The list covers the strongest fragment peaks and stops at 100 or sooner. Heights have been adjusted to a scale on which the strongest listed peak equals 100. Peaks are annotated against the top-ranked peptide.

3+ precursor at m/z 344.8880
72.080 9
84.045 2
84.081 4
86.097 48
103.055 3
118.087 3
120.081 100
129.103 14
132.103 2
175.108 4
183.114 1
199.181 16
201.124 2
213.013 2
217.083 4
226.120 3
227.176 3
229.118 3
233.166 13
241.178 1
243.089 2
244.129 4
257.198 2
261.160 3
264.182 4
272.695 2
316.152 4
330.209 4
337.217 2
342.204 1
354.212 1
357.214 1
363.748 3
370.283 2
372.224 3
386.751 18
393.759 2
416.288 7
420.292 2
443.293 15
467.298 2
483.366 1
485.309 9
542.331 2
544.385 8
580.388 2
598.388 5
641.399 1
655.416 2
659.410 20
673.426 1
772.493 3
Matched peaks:
72.08	imm V
84.08	imm K-NH3
86.10	imm L/I
118.09	y1+
120.08	imm F
175.11	y2+
199.18	int(LL-CO)
201.12	int(LD-CO)
227.18	int(LL)
229.12	int(LD)
233.17	a2+
244.13	int(DK)
257.20	int(KK)
261.16	b2+
264.18	y5-NH3++
272.70	y5++
330.21	y6++
342.20	int(LLD)
357.21	int(LDK)
370.28	int(KKI)
372.22	int(DKK)
386.75	y7++
416.29	y4+
443.29	y8++
485.31	int(LDKK)
544.39	y5+
641.40	y6-H2O+
659.41	y6+
772.49	y7+
Matches:
- FLLDKKIGV | secure, 99%
Modifications: none
Intensity explained: 83%
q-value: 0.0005
Organism: Homo sapiens
Stretches of unproven order: K6-I7

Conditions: The sample originates from Homo sapiens. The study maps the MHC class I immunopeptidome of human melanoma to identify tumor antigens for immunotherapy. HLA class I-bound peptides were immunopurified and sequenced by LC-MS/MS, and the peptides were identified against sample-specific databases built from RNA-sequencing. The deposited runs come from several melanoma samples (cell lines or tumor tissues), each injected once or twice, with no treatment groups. Conditions of this sample: extract: MHC class I immunoprecipitated peptides. The spectra come from peptides that were not subjected to protease digestion. Instrument = orbitrap.